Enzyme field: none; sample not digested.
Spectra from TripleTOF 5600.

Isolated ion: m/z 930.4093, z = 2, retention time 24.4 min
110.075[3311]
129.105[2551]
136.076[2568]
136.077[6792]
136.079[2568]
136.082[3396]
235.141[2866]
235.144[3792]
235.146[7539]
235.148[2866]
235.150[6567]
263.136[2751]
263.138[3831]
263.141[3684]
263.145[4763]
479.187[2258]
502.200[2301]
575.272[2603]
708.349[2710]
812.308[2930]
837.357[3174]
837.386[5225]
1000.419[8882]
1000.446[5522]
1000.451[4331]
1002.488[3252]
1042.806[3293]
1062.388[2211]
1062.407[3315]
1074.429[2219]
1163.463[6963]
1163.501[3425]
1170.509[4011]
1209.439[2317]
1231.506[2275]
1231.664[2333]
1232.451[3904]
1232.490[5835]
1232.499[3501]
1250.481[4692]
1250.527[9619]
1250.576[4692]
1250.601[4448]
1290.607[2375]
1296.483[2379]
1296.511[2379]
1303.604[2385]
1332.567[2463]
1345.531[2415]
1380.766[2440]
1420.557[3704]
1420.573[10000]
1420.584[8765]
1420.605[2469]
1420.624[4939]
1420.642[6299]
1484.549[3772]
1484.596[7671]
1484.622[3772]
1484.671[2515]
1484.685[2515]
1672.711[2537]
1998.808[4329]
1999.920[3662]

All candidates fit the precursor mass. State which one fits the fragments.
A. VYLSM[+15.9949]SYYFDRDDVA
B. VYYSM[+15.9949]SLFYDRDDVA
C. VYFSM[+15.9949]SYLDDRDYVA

Best fit: A

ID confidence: 99%
Fragment matches:
m/z 575.272: y5
m/z 837.386: y7 +FD
m/z 1000.446: y8 +Y
m/z 1163.501: y9 +Y
m/z 1250.527: y10 +S
m/z 1484.596: y12 +SM[+15.9949]
m/z 263.138: b2 +VY
m/z 1170.509: b9
m/z 1232.499: y10-H2O
m/z 1420.605: y12-CH4SO
m/z 235.144: a2
m/z 136.076: imm(Y)